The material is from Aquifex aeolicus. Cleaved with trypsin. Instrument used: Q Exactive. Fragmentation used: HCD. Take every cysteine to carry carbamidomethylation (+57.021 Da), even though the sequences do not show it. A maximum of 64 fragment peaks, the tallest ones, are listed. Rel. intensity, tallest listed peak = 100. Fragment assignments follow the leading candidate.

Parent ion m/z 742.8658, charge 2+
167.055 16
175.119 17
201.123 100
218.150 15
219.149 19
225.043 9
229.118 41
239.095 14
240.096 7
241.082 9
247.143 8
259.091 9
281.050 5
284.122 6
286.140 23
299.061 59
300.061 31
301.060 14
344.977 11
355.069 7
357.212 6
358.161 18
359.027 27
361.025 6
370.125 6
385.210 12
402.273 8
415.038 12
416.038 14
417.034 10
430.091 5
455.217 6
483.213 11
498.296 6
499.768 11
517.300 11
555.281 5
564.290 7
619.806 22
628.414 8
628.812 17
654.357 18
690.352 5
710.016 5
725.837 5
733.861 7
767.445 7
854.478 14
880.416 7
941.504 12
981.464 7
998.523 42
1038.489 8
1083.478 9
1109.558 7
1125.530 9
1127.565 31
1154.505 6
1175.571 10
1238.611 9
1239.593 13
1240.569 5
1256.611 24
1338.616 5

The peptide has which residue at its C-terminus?
The residue is lysine (K).

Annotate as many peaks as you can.
201.123 a2 | 218.150 y2 | 229.118 b2 | 241.082 EE-H2O internal | 259.091 EE internal | 358.161 b3 | 402.273 y4 | 499.768 y10++ | 517.300 y5 | 555.281 y11-H2O++ | 564.290 y11++ | 619.806 y12-H2O++ | 628.812 y12++ | 654.357 y6 | 733.861 precursor-H2O++ | 767.445 y7 | 854.478 y8 | 941.504 y9 | 998.523 y10 | 1083.478 b10 | 1109.558 y11-H2O | 1127.565 y11 | 1154.505 b11 | 1238.611 y12-H2O | 1239.593 y12-NH3 | 1256.611 y12 | 1338.616 b13

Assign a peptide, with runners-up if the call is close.
DIEEGSSIHDALAK
How sure: near certain, 99%

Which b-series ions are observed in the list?
b2, b3, b10, b11 and b13.

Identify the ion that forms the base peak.
The peak at m/z 201.123 is assigned to a2, which represents the first 2 residues (DI), charge 1+, minus CO.